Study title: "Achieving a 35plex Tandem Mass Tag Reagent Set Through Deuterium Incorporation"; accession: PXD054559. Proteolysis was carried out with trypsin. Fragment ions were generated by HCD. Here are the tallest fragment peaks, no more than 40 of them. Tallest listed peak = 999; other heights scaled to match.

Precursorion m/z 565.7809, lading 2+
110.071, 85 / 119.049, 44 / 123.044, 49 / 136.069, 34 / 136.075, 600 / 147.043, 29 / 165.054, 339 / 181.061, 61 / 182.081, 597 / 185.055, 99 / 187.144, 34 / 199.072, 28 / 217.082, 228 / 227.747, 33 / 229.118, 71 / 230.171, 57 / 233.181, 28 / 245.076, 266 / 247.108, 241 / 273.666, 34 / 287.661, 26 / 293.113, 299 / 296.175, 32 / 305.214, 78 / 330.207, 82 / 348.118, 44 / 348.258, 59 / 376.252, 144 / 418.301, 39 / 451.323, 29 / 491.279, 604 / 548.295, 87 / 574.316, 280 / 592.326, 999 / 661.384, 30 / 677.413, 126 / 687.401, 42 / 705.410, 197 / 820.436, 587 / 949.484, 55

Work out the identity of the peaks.
136.08 [Y immonium], 182.08 [y1], 199.07 [int(DT-H2O)], 217.08 [int(DT)], 229.12 [int(LD)], 245.08 [int(DE)], 293.11 [y2-H2O], 305.21 [cleaved tag], 348.26 [a1], 376.25 [b1], 491.28 [b2], 574.32 [b3-H2O], 592.33 [b3], 677.41 [a4], 687.40 [b4-H2O], 705.41 [b4], 820.44 [b5], 949.48 [b6]

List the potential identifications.
(tmtpro)-ADTLDEY
Conf.: 99%
Runners-up: -